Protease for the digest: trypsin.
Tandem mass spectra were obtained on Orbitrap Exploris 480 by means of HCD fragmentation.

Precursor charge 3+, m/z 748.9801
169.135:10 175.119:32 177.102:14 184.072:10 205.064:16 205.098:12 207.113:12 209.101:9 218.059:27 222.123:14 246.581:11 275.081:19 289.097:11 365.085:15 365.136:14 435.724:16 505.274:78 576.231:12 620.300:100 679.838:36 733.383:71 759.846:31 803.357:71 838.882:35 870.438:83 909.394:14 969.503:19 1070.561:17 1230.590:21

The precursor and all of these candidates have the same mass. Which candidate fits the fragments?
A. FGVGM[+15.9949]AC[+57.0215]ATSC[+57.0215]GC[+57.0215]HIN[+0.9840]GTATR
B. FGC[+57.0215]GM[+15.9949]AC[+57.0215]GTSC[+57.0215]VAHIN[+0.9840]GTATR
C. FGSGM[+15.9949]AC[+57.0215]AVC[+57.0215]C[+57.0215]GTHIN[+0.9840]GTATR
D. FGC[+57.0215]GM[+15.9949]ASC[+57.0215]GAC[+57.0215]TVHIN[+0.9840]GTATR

Answer: D

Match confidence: 99%
Fragment assignments: {"175.119": "y1", "505.274": "y5", "620.300": "y6", "733.383": "y7", "870.438": "y8", "435.724": "y8²⁺", "969.503": "y9", "1070.561": "y10", "1230.590": "y11", "679.838": "y13²⁺", "759.846": "y14²⁺", "803.357": "y15²⁺", "838.882": "y16²⁺", "205.098": "b2", "177.102": "a2", "205.064": "internal-GM[+15.9949]", "218.059": "internal-GC[+57.0215]", "275.081": "internal-GC[+57.0215]G", "289.097": "internal-C[+57.0215]GA"}